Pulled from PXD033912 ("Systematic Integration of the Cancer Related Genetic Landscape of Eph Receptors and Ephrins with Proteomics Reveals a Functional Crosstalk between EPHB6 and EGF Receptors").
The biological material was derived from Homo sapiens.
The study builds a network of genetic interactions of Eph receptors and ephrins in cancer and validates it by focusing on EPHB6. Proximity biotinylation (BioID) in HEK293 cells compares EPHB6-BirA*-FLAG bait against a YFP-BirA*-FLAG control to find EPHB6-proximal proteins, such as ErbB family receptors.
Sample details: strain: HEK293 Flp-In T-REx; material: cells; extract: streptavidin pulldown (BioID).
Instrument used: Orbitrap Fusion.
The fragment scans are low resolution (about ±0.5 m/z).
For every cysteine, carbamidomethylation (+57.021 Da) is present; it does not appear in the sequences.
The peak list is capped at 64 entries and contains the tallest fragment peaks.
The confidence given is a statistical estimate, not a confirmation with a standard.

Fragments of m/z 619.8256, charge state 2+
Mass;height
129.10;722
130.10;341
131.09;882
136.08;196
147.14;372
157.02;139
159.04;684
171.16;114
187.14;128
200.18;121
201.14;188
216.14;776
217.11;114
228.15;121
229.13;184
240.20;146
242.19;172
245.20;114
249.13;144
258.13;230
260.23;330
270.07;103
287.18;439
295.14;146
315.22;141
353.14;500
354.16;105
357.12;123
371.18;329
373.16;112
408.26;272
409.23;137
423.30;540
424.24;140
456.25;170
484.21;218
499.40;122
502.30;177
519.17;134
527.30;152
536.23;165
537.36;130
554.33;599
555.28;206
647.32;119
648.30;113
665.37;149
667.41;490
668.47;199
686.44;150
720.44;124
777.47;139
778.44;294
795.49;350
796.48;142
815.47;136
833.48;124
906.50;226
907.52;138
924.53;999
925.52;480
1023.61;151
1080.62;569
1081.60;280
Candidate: SAGVEQLMYIK [90%]
Elemental formula: C55H91N13O17S
Monoisotopic mass: 1237.6377 Da
Precursor mass error: -0.8 ppm
Ion assignments: y(1) at 147.14, y(2) at 260.23, y(3) at 423.30, y(4) at 554.33, y(5) at 667.41, y(6) at 795.49, y(7) at 924.53, y(8) at 1023.61, y(9) at 1080.62, b(2) at 159.04, b(3) at 216.14, b(4) at 315.22, y(1)-H2O at 129.10, y(2)-H2O at 242.19, y(4)-H2O at 536.23, y(6)-NH3 at 778.44, y(7)-H2O at 906.50, a(2) at 131.09, a(4) at 287.18, imm. Y at 136.08, y(3) M+1 at 424.24, y(5) M+1 at 668.47, y(6) M+1 at 796.48, y(7) M+1 at 925.52, y(9) M+1 at 1081.60